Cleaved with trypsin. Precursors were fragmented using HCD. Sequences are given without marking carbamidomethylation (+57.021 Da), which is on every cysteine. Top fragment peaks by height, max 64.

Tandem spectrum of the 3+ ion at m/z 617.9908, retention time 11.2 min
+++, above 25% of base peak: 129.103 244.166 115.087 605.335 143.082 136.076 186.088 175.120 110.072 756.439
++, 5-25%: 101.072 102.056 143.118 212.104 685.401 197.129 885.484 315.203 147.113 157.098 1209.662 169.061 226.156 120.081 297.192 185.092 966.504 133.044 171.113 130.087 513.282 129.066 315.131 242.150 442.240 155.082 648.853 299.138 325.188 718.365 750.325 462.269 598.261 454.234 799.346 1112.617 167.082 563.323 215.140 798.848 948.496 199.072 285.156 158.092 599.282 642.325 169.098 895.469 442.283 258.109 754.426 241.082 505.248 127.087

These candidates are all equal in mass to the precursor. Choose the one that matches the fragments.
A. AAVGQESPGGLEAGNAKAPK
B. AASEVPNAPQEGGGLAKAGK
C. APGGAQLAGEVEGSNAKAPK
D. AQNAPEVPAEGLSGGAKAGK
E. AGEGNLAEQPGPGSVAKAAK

A, which is AAVGQESPGGLEAGNAKAPK.

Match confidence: confident, 99%
Ions assigned: y1-H2O+ = 129.103; y2+ = 244.166; a2+ = 115.087; y13++ = 605.335; b2+ = 143.082; y8+ = 756.439; imm. Q = 101.072; imm. E = 102.056; PGG internal = 212.104; y7+ = 685.401; y9+ = 885.484; y3+ = 315.203; y1+ = 147.113; y13+ = 1209.662; y2-H2O+ = 226.156; y3-H2O+ = 297.192; y1-NH3+ = 130.087; GQE internal = 315.131; b3+ = 242.150; y14++ = 648.853; SPGG internal = 299.138; PGGL internal = 325.188; PGGLE internal = 454.234; y12+ = 1112.617; VGQ internal = 285.156; EAG internal = 258.109